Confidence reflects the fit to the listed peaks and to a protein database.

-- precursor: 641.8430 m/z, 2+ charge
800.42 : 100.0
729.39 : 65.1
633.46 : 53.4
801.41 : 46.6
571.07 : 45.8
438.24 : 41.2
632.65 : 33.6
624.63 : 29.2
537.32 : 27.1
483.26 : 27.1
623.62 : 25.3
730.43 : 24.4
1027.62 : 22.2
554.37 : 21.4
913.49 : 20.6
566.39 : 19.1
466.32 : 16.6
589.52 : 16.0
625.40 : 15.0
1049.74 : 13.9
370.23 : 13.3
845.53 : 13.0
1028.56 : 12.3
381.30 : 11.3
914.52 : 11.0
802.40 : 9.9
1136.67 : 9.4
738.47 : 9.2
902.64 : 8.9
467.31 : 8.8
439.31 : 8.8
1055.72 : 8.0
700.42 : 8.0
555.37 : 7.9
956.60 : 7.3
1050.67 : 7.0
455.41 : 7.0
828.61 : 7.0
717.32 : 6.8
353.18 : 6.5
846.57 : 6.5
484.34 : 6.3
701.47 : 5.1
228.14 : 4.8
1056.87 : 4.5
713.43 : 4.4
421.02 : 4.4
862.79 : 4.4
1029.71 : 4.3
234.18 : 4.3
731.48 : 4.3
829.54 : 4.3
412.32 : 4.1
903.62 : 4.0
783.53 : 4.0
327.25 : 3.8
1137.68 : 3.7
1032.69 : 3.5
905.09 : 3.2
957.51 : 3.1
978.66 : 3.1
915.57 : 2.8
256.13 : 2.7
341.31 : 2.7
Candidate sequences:
* AALNLAYQGFSK (almost certain)
Modifications: none; Formula: C59H91N15O17; Theoretical neutral mass: 1281.6717 Da; Precursor mass error: -0.2 ppm; Backbone bonds with an ion: 10 of 11; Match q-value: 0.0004; Precursor neutral mass: 1281.671 Da
Marked peaks: a3 at 228.14, y2 at 234.18, b3 at 256.13, b4-NH3 at 353.18, b4 at 370.23, y3 at 381.30, y4 at 438.24, y4 M+1 at 439.31, a5 at 455.41, b5-NH3 at 466.32, b5 at 483.26, b5 M+1 at 484.34, b6-NH3 at 537.32, b6 at 554.37, b6 M+1 at 555.37, y5 at 566.39, y10++ at 571.07, p-H2O++ at 632.65, b7-NH3 at 700.42, b7 at 717.32, y6 at 729.39, y6 M+1 at 730.43, y7 at 800.42, y7 M+1 at 801.41, b8 at 845.53, b8 M+1 at 846.57, b9 at 902.64, b9 M+1 at 903.62, y8 at 913.49, y8 M+1 at 914.52, y9 at 1027.62, y9 M+1 at 1028.56, b10-NH3 at 1032.69, b11 at 1136.67, b11 M+1 at 1137.68

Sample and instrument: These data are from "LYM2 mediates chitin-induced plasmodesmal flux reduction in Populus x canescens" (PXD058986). Sampled organism(s): Populus tremula x Populus alba. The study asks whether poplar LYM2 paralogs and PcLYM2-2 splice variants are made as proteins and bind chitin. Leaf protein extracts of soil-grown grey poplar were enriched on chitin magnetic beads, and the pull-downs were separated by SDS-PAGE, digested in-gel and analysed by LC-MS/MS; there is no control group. The peptides come from proteins digested with trypsin. Mass spectrometer used: LTQ Orbitrap Velos. Low-resolution MS/MS; allow 0.5 m/z on fragment masses.